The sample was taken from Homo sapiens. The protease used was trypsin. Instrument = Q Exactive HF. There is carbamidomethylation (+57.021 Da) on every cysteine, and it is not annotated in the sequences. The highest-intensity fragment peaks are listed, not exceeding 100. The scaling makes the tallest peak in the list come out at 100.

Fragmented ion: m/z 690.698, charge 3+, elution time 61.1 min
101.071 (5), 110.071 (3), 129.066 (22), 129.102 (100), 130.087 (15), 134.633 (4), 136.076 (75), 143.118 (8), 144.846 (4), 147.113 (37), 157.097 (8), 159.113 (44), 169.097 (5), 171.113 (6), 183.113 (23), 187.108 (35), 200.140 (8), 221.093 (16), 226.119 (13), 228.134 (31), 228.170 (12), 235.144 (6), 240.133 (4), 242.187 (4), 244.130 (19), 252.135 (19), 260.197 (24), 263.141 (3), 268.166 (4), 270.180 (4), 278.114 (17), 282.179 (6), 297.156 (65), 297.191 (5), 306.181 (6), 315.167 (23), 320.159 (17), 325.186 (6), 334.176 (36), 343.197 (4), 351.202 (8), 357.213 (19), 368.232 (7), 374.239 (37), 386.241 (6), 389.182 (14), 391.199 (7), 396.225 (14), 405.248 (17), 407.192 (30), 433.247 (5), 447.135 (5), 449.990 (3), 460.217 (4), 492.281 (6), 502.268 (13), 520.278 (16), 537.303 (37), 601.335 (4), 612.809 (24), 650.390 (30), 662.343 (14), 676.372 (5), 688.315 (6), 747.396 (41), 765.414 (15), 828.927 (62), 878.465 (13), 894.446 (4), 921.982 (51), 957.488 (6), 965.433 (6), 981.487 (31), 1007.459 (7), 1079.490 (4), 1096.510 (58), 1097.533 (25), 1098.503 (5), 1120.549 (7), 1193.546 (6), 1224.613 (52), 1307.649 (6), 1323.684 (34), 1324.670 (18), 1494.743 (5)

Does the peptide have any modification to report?
Negative.

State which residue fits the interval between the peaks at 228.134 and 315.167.
The gap amounts to 87.033; the matching residue is serine (S) at residue mass 87.032.

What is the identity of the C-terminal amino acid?
It is lysine (K).

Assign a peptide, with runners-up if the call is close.
AGVSVYGIVKDSEDIYNLK [0.99]

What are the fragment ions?
101.071 a2 | 129.066 b2 | 129.102 y1-H2O | 130.087 y1-NH3 | 136.076 Y immonium | 143.118 GI-CO internal | 147.113 y1 | 157.097 GV internal | 159.113 VS-CO internal | 169.097 VS-H2O internal | 171.113 GI internal | 187.108 VS internal | 200.140 a3 | 221.093 YG internal | 228.134 b3 | 228.170 VK internal | 235.144 VY-CO internal | 242.187 y2-H2O | 244.130 KD internal | 260.197 y2 | 263.141 VY internal | 270.180 GIV internal | 278.114 YN internal | 297.156 b4-H2O | 315.167 b4 | 320.159 VYG internal | 334.176 YGI internal | 343.197 VKD internal | 357.213 y3-NH3 | 374.239 y3 | 391.199 IYN internal | 396.225 b5-H2O | 407.192 SVYG internal | 433.247 VYGI internal | 447.135 DSED internal | 520.278 y4-NH3 | 537.303 y4 | 612.809 y10++ | 650.390 y5 | 662.343 y11++ | 747.396 b8 | 765.414 y6 | 828.927 y14++ | 878.465 y15++ | 894.446 y7 | 921.982 y16++ | 981.487 y8 | 1079.490 y9-NH3 | 1096.510 y9 | 1224.613 y10 | 1323.684 y11

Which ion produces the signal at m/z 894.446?
What appears at m/z 894.446 is y7, namely the last 7 residues (EDIYNLK), charge 1+.

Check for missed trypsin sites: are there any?
The sequence shows 1: after K10.

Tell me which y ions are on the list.
y1, y2, y3, y4, y5, y6, y7, y8, y9, y10, y11, y14, y15 and y16.